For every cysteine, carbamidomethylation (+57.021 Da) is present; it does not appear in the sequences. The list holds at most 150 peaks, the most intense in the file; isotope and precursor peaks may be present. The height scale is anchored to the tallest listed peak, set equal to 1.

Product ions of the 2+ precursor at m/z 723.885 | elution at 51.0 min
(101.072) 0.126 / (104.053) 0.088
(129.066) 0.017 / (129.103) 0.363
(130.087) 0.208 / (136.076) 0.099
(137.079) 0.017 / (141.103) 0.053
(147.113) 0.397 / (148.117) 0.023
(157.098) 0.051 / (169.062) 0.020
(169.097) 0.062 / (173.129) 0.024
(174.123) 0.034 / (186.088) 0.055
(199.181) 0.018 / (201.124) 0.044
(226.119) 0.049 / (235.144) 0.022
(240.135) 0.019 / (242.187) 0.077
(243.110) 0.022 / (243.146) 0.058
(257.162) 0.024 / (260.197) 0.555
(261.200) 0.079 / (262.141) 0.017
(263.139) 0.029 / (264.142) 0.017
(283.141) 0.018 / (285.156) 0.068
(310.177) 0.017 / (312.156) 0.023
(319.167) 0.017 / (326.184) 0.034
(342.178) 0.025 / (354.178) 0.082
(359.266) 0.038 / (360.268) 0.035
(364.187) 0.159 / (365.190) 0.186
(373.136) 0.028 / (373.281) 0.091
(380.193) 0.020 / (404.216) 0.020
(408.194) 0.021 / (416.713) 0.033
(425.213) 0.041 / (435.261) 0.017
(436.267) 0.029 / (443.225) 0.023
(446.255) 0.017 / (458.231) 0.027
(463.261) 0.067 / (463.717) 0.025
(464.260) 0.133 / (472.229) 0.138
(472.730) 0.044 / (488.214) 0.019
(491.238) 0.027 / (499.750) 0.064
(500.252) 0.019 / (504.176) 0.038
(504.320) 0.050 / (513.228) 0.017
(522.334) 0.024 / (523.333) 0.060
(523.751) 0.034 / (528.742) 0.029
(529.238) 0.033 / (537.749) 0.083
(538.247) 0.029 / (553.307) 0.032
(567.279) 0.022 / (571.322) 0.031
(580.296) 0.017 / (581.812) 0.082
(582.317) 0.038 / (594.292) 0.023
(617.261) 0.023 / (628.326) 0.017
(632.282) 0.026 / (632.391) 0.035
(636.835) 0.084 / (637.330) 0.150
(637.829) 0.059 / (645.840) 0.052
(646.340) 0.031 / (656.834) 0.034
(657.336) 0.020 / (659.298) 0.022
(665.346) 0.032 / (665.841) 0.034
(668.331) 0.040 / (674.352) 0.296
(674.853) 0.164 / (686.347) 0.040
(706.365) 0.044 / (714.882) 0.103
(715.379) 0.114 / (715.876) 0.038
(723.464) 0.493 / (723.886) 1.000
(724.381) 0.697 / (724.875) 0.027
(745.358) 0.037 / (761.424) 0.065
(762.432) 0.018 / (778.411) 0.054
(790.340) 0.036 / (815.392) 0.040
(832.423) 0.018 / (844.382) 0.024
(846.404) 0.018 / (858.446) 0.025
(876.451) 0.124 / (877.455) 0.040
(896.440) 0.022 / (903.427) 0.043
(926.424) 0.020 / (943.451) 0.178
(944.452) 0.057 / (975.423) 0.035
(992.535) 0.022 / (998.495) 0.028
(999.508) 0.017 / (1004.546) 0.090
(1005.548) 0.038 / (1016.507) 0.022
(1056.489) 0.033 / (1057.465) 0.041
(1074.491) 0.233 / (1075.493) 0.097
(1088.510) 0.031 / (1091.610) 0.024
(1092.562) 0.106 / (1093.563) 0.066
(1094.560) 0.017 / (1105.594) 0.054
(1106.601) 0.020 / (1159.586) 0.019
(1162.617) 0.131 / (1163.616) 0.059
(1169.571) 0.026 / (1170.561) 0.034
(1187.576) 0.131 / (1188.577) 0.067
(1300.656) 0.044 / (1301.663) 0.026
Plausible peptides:
  AAPGYHM(+15.99)AKMIIK | 90%
Molecular formula: C65H107N17O16S2; Protein match: Glycogen phosphorylase, muscle form (PYGM, P00489); Residues: 610-622; Protein's organism: Oryctolagus cuniculus
Peak identities: y1 (147.113); y2 (260.197); y3 (373.281); y4 (504.320); b3 (240.135); b9 (943.451); b9^2+ (472.229); b10 (1074.491); b10^2+ (537.749); b11 (1187.576); b11^2+ (594.292); b12 (1300.656); y1-18 (129.103); y1-17 (130.087); y2-18 (242.187); b9-17 (926.424); b9-17^2+ (463.717); b10-18 (1056.489); b10-17 (1057.465); b10-18^2+ (528.742); b10-17^2+ (529.238); b11-18 (1169.571); b11-17 (1170.561); a11 (1159.586); precursor-18^2+ (714.882); precursor-17^2+ (715.379); precursor^2+ (723.886); int. APG (226.119); imm. M (104.053); imm. Y (136.076); imm. Y isotope (137.079); y1 isotope (148.117); y2 isotope (261.200); b9^2+ isotope (472.730); b10^2+ isotope (538.247); precursor-17^2+ isotope (715.876); precursor^2+ isotope (724.381); b9 isotope (944.452); b10 isotope (1075.493); b11 isotope (1188.577); b12 isotope (1301.663)

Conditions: organism=Segatella baroniae B14. The sample: strain: B14; material: cells; medium: M2-B. The peptides result from digestion with trypsin. Instrument: Q Exactive HF, HCD.